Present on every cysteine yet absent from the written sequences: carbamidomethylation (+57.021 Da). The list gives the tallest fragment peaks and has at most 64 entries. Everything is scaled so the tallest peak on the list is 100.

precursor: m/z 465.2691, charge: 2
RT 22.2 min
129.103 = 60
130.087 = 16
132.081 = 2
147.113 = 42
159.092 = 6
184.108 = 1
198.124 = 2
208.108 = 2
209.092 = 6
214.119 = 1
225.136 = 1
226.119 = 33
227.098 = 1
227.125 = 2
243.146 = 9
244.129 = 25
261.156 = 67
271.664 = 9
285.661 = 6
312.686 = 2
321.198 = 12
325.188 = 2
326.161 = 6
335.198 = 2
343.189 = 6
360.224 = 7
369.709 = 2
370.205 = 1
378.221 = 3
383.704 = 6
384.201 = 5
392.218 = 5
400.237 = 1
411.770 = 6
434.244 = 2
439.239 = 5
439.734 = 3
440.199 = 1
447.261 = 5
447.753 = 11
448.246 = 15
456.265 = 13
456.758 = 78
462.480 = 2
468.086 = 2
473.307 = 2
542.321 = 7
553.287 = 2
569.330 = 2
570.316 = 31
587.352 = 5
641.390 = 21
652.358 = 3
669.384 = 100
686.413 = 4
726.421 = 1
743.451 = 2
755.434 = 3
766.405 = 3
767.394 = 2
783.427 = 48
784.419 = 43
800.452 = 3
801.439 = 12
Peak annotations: 129.103 y1-H2O; 130.087 y1-NH3; 147.113 y1; 159.092 Imm-W; 214.119 VN internal; 243.146 y2-H2O; 244.129 y2-NH3; 261.156 y2; 285.661 b4++; 326.161 b2-NH3; 335.198 b5++; 343.189 b2; 360.224 y3; 383.704 b6-NH3++; 392.218 b6++; 456.265 prec-H2O++; 456.758 prec-NH3++; 473.307 y4; 542.321 a4; 553.287 b4-NH3; 570.316 b4; 587.352 y5; 641.390 a5; 652.358 b5-NH3; 669.384 b5; 726.421 y6-NH3; 743.451 y6; 755.434 a6; 766.405 b6-NH3; 783.427 b6
Sequence: WRNLVNK [secure, 99%]
Molecular formula: C42H68N14O10
Monoisotopic mass: 928.5243 Da
Intensity explained: 74%
Bonds covered: 6 of 6
Neutral mass: 928.524 Da
Order not shown by the fragments: none

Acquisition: Experimental condition: run type: standard. Precursors were fragmented using HCD. Material: synthetic peptides.